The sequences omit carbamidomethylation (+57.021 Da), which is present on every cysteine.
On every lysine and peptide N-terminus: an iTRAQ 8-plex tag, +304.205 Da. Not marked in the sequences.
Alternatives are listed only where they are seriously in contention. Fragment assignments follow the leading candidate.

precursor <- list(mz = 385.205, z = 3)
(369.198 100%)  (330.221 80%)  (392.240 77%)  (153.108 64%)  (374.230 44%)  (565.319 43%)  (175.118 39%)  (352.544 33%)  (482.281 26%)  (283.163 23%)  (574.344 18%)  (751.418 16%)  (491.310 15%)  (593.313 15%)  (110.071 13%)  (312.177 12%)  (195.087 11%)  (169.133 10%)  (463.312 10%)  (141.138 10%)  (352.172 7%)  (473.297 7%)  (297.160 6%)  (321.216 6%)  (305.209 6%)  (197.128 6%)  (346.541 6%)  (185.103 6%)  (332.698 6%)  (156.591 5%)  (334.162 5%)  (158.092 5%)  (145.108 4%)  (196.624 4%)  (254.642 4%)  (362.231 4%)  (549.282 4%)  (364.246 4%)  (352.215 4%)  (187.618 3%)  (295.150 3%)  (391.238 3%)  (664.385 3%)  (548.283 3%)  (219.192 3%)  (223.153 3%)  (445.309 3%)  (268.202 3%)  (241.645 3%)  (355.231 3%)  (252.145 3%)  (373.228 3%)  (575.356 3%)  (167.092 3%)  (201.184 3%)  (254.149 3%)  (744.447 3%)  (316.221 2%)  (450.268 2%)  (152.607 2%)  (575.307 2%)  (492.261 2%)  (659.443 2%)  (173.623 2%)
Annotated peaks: 175.118 is y1 | 312.177 is y2 | 156.591 is y2 2+ | 369.198 is y3 | 185.103 is y3 2+ | 482.281 is y4 | 241.645 is y4 2+ | 392.240 is b1 | 491.310 is b2 | 158.092 is y1-NH3 | 295.150 is y2-NH3 | 352.172 is y3-NH3 | 565.319 is y5-H3PO4 | 283.163 is y5-H3PO4 2+ | 664.385 is y6-H3PO4 | 332.698 is y6-H3PO4 2+ | 473.297 is b2-H2O | 574.344 is b3-H3PO4 | 744.447 is b5-H3PO4 | 364.246 is a1 | 463.312 is a2 | 352.544 is precursor-H3PO4 3+ | 167.092 is int GH-CO | 195.087 is int GH | 110.071 is imm(H) | 305.209 is intact tag
Proposed sequence: SVT[+79.9663]LGHR
Conf.: very strong, 99%
Monoisotopic mass: 1152.5959 Da | Protein match: Uncharacterized protein (PHATR_46917, B5Y470) | Residues: 125-131 | Neutral mass: 1152.593 Da

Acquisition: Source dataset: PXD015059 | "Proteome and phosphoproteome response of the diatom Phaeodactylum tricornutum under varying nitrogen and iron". Source species: Phaeodactylum tricornutum. Experimental condition: material: cells. The digesting enzyme was trypsin. MS instrument: LTQ Orbitrap Velos.